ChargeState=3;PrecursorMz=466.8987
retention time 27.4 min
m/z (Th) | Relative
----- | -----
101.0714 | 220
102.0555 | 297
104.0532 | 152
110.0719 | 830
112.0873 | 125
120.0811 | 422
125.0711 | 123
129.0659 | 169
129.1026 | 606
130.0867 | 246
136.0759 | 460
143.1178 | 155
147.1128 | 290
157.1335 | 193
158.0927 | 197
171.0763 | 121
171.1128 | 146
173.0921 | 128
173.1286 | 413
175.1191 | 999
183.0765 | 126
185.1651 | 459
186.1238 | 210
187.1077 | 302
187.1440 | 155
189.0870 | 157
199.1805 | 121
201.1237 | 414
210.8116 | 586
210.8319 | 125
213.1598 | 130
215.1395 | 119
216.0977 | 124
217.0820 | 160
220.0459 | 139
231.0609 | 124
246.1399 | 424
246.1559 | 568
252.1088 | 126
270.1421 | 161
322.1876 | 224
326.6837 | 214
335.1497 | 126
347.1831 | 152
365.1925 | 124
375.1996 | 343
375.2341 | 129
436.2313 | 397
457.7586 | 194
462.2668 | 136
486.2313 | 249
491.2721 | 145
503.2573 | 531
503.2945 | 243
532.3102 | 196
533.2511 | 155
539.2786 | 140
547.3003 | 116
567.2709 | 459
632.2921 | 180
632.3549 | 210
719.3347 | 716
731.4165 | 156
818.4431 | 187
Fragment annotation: 175.1191 -> y1; 246.1559 -> y2; 375.1996 -> y3; 503.2573 -> y4; 719.3347 -> y6; 322.1876 -> b3; 436.2313 -> b4; 567.2709 -> b5; 158.0927 -> y1-NH3; 486.2313 -> y4-NH3; 157.1335 -> a2; 539.2786 -> a5; 365.1925 -> int(LHN); 101.0714 -> immonium Q; 102.0555 -> immonium E; 104.0532 -> immonium M; 110.0719 -> immonium H; 112.0873 -> immonium R-NH3
Shortlist:
  ALHNMLSEQEAR	high
PTMs: none | Molecular formula: C57H95N19O20S | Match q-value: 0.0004 | Stretches of unproven order: A1-H3, S7-E8

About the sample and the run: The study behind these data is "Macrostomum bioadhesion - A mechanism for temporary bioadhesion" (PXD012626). Organism: Macrostomum lignano. The proteins were cleaved with trypsin. The instrument in this experiment was Q Exactive; ions were fragmented by HCD.